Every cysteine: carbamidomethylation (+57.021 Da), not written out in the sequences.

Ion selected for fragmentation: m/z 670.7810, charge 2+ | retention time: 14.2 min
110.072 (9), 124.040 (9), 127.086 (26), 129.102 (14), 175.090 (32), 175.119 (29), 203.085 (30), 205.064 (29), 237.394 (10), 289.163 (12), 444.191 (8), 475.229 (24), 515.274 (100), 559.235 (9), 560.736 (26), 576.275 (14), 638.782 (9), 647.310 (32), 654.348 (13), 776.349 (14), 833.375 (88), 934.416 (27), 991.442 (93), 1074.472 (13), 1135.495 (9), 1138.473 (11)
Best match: AMM(ox)GTGEATGENR (almost certain)
Calculated monoisotopic mass: 1339.5496 Da; Error: -1.6 ppm; From protein: Cell division protein FtsZ (ftsZ, A0ABX6EKB3); Protein positions: 227-239; Observed mass: 1339.547 Da; Order not fixed by the main ion series: A1-M2, G10-E11
Ion assignments: 175.119 -> y1, 289.163 -> y2, 475.229 -> y4, 576.275 -> y5, 647.310 -> y6, 776.349 -> y7, 833.375 -> y8, 934.416 -> y9, 991.442 -> y10, 1138.473 -> y11, 203.085 -> b2, 560.736 -> y11-H2O(2+), 444.191 -> b5-CH4SO, 175.090 -> a2, 638.782 -> precursor-CH4SO(2+), 205.064 -> int. M(ox)G

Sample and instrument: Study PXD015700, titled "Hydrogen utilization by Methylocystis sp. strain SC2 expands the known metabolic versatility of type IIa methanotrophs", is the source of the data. The sample was taken from Methylocystis hydrogenophila. Conditions of this sample: strain: SC2; material: cells. Peptides were generated by digestion with trypsin. MS instrument: Q Exactive.